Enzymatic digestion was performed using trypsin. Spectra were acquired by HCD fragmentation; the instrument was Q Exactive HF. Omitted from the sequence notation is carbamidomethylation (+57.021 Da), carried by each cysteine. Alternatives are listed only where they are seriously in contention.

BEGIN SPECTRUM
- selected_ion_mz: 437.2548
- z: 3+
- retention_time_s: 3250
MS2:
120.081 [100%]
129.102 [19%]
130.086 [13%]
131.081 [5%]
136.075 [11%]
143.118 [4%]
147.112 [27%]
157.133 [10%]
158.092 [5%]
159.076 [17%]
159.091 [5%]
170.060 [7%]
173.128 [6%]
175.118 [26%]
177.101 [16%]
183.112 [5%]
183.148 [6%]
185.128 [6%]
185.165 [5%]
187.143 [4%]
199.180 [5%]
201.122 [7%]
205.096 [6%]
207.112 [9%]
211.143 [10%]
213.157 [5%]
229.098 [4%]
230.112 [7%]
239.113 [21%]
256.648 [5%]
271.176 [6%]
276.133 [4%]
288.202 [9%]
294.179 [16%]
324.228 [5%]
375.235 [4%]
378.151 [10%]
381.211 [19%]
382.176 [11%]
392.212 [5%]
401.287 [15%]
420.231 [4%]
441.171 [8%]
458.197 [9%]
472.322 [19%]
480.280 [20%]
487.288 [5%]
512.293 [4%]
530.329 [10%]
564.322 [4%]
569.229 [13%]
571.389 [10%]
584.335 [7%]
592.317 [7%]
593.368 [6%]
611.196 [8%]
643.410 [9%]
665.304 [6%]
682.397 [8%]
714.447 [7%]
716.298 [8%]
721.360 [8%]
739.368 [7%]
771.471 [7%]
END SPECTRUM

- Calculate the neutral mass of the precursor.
  Using (m/z − 1.00728) × 3, the mass is 1308.743 Da.

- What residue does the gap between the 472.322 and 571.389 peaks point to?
  The observed gap, 99.067, agrees with the residue mass of valine (V), 99.068.

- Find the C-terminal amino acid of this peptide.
  R (arginine).

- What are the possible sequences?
  ENRPLEVALLR
Probability: 99%

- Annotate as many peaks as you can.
  158.092 -> y1-NH3, 175.118 -> y1, 271.176 -> y2-NH3, 288.202 -> y2, 401.287 -> y3, 472.322 -> y4, 571.389 -> y5, 592.317 -> b5-H2O, 721.360 -> b6-H2O, 739.368 -> b6

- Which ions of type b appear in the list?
  b6.

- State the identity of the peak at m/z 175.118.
  The identity of the m/z 175.118 peak is y1: the last residue (R), charge 1+.